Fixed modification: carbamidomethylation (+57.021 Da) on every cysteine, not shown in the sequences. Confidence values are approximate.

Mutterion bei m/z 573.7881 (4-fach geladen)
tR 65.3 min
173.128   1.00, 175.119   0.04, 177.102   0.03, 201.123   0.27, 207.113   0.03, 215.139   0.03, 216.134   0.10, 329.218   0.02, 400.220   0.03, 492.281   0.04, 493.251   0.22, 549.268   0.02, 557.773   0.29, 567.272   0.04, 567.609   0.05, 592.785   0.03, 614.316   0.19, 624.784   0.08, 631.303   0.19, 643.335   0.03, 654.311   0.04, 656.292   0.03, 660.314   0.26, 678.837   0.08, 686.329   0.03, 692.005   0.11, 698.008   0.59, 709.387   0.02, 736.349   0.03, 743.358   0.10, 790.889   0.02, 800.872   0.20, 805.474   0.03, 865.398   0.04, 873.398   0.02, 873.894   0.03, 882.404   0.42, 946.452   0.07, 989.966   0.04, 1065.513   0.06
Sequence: SILSKYDEELEGERPHSFR
Posterior probability: 99%
Modified residues: none; Chemical formula: C100H154N28O34; Theoretical neutral mass: 2291.1182 Da; Mass error: +2.2 ppm; Explained intensity: 87%; Protein: U4/U6.U5 tri-snRNP-associated protein 1 (SART1, O43290); Organism: Homo sapiens; Precursor neutral mass: 2291.123 Da
Ions assigned: 173.128: a2 | 175.119: y1 | 201.123: b2 | 216.134: int(SK) | 329.218: int(LSK) | 400.220: y6^2 | 492.281: int(LSKY) | 493.251: y8^2 | 557.773: y9^2 | 614.316: y10^2 | 631.303: y15^3 | 643.335: y5 | 660.314: y16^3 | 678.837: y11^2 | 698.008: y17^3 | 743.358: y12^2 | 800.872: y13^2 | 873.398: y14-18^2 | 873.894: y14-17^2 | 882.404: y14^2 | 946.452: y15^2 | 989.966: y16^2 | 1065.513: b9

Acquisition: Organism of origin: Homo sapiens. Sample details: strain: U2OS; treatment: untreated; time: 0 h; extract: His10-SUMO-2 conjugate purification (denaturing). Proteins were digested with trypsin. The technique used to fragment the peptides was HCD.